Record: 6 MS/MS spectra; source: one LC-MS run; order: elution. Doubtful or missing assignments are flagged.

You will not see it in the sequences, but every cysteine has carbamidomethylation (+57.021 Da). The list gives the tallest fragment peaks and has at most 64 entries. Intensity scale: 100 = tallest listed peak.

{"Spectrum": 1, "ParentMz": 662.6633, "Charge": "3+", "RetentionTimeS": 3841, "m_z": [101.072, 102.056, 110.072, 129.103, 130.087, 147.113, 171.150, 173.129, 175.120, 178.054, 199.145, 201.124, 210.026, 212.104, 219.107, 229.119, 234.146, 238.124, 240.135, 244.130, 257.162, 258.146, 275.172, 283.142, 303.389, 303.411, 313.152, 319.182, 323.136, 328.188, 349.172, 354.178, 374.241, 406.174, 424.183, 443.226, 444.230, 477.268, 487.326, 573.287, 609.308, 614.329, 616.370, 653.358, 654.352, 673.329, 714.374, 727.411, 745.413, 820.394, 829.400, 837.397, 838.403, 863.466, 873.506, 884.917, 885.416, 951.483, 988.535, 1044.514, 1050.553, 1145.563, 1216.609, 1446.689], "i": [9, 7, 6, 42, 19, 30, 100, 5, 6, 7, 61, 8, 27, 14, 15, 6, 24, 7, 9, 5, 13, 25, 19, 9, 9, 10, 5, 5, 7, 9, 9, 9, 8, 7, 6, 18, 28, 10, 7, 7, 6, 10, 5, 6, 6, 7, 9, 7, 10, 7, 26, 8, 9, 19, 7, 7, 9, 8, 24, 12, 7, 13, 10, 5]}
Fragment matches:
147.113: y1
234.146: y2
349.172: y3
477.268: y4
614.329: y5
727.411: y6
1044.514: y9
1145.563: y10
573.287: y10^2+
1216.609: y11
673.329: y12^2+
1446.689: y13
829.400: y15^2+
199.145: b2
328.188: b3
129.103: y1-18
130.087: y1-17
820.394: y15-18^2+
884.917: y16-18^2+
885.416: y16-17^2+
171.150: a2
201.124: int VE-28
212.104: int PN
229.119: int VE
244.130: int KD
313.152: int PNT
102.056: immonium E
110.072: immonium H
Top hit: VVEPNTEATGMELHKDSK selected as M+1 99%
Calculated mass: 1983.9572 Da; Backbone bonds with an ion: 13 of 17; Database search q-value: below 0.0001

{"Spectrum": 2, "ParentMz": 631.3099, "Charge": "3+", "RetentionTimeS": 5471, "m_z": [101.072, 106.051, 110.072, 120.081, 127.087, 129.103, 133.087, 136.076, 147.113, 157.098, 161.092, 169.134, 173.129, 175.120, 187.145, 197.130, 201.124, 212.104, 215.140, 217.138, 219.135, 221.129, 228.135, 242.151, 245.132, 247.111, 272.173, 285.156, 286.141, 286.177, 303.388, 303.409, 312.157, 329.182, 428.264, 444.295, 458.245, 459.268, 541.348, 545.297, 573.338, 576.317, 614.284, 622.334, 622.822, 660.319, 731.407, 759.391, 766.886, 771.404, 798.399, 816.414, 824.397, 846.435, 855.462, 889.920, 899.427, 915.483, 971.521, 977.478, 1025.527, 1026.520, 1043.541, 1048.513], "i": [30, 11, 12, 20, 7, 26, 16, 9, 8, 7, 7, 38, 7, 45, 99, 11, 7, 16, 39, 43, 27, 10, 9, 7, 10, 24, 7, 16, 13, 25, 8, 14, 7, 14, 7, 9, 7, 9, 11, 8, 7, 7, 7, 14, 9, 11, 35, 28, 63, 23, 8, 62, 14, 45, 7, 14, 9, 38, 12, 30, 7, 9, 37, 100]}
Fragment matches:
175.120: y1
459.268: y4
622.334: y5
759.391: y6
766.886: y13^2+
824.397: y14^2+
889.920: y15^2+
245.132: b2
217.138: a2
285.156: int NVA
101.072: immonium Q
110.072: immonium H
136.076: immonium Y
Top hit: IMDPNIIGQEHYNVAR with a sodium ion in place of a proton (+21.982 Da); the site is not settled 40%

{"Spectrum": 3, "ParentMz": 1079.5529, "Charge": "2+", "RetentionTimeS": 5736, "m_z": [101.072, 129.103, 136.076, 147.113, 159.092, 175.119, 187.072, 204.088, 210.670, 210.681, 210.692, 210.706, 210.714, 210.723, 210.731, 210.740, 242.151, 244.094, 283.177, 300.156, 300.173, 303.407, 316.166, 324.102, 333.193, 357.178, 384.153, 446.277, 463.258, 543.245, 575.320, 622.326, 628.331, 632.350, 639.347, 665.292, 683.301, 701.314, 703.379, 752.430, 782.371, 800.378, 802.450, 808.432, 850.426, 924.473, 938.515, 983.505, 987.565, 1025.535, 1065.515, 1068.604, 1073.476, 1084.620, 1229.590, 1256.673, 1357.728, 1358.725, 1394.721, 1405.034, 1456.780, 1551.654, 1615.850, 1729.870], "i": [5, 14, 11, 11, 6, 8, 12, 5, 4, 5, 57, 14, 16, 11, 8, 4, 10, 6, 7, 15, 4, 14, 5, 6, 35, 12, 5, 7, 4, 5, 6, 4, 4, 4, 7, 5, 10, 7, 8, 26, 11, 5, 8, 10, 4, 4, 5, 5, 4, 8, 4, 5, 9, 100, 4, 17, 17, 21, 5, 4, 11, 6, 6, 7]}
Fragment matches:
147.113: y1
333.193: y2
446.277: y3
575.320: y4
703.379: y5
802.450: y6
987.565: y8
1084.620: y9
1256.673: y11
1357.728: y12
1456.780: y13
1729.870: y16
187.072: b2
300.156: b3
543.245: b5
701.314: b7
800.378: b8
1073.476: b11
129.103: y1-18
316.166: y2-17
683.301: b7-18
782.371: b8-18
242.151: int IQ
244.094: int QD
283.177: int PGK
300.173: int IW
357.178: int IQD
639.347: int PGKVQE
101.072: immonium Q
159.092: immonium W
1358.725: y12 isotope
Top hit: GEIQDGTVTGDPGKVQEIWK selected as M+1 99%
Calculated mass: 2156.0750 Da; Backbone bonds with an ion: 15 of 19; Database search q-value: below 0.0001

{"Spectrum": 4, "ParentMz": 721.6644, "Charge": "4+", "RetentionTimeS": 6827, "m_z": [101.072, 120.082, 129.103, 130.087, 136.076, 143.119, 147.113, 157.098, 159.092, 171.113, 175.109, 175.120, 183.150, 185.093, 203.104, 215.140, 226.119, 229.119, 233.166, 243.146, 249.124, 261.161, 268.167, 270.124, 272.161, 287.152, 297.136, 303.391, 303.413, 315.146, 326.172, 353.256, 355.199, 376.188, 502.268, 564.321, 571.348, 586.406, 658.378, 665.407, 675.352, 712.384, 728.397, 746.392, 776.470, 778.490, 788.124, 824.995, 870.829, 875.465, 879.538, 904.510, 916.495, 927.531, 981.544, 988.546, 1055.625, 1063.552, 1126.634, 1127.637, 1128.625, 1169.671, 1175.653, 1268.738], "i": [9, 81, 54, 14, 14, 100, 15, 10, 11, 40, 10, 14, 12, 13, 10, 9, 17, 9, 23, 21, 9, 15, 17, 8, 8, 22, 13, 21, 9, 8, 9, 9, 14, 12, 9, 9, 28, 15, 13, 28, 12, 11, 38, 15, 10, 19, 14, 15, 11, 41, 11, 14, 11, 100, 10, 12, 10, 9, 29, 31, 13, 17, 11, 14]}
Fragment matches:
175.120: y1
586.406: y5
927.531: y8
1055.625: y9
1169.671: y10
1268.738: y11
776.470: y14^2+
824.995: y15^2+
788.124: y21^3+
870.829: y23^3+
904.510: y24^3+
171.113: b2
272.161: b3
355.199: b4-18
502.268: b5-18
143.119: a2
268.167: int PGL
120.082: immonium F
Top hit: GITTFIVDRETPGLIVNKPEDKLGIR selected as M+2 90%
Calculated mass: 2880.6073 Da; Backbone bonds with an ion: 11 of 25; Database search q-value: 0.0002

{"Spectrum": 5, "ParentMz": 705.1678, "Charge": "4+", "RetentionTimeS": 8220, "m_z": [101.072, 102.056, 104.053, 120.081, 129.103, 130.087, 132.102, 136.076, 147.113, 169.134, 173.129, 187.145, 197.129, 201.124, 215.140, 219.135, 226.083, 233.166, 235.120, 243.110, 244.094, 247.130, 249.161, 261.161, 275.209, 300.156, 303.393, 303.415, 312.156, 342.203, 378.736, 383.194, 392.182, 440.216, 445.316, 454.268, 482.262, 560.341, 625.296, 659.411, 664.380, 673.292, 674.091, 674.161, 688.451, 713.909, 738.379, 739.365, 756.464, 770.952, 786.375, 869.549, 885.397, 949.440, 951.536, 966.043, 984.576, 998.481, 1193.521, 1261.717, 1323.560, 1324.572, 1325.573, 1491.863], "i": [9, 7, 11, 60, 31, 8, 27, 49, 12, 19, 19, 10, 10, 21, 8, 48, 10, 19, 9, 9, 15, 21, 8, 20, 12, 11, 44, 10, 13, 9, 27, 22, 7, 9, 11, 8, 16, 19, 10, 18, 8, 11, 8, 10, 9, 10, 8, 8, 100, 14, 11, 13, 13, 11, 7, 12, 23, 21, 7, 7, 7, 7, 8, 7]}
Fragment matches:
147.113: y1
275.209: y2
445.316: y4
560.341: y5
659.411: y6
756.464: y7
378.736: y7^2+
869.549: y8
984.576: y9
243.110: b2
129.103: y1-18
130.087: y1-17
226.083: b2-17
440.216: b4-17
625.296: b6-18
738.379: b7-18
739.365: b7-17
664.380: b12-17^2+
713.909: b13-17^2+
966.043: b17-17^2+
101.072: a1
300.156: int IGE
312.156: int PVD
342.203: int LDL
383.194: int PVDA
392.182: int YLD
482.262: int PVDAV
102.056: immonium E
136.076: immonium Y
Top hit: QNTIGELLKPHLVIYLDLPVDAVKK selected as M+1 90%
Calculated mass: 2815.6212 Da; Backbone bonds with an ion: 9 of 24; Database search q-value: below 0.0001; Protein's organism: Drosophila melanogaster

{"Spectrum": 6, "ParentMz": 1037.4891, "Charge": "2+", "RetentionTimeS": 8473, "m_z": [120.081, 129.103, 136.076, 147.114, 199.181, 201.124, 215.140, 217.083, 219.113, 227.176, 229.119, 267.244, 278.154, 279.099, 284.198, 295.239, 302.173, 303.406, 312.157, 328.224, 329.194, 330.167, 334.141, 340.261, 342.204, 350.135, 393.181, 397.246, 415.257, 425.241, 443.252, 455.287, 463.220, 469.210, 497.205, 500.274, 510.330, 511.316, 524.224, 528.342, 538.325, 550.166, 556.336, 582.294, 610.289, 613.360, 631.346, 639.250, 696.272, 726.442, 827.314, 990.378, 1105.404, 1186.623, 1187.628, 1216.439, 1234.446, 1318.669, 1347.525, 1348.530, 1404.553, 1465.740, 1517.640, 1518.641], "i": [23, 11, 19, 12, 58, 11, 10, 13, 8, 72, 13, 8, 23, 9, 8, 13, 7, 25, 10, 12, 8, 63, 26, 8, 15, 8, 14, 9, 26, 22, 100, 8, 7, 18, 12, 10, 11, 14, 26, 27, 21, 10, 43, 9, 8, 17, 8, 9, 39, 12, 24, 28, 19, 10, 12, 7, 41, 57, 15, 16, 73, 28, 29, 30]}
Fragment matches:
147.114: y1
278.154: y2
393.181: y3
524.224: y4
639.250: y5
696.272: y6
827.314: y7
990.378: y8
1105.404: y9
1234.446: y10
1347.525: y11
1404.553: y12
1517.640: y13
227.176: b2
328.224: b3
443.252: b4
556.336: b5
726.442: b7
129.103: y1-18
1216.439: y10-18
425.241: b4-18
538.325: b5-18
199.181: a2
415.257: a4
528.342: a5
201.124: int DI-28
215.140: int LT
217.083: int TD
229.119: int DI
279.099: int DY
284.198: int ILG
312.157: int LTD-18
330.167: int LTD
342.204: int DIL
136.076: immonium Y
1348.530: y11 isotope
1518.641: y13 isotope
Top hit: ILTDILGIEDYMGDMDMK selected as M+1 99%
Calculated mass: 2071.9516 Da; Backbone bonds with an ion: 16 of 17; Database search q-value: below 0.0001; Protein's organism: Drosophila melanogaster

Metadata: Origin (species): Drosophila melanogaster. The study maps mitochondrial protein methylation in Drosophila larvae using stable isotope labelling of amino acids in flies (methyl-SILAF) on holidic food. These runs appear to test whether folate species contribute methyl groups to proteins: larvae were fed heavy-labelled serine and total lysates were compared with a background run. Larvae grown on holidic food with light or isotope-labelled serine; total larval proteins reduced, alkylated, trypsin-digested, desalted on C18; LC-MS/MS on Q Exactive HF. For digestion, trypsin was used. Fragmentation: HCD.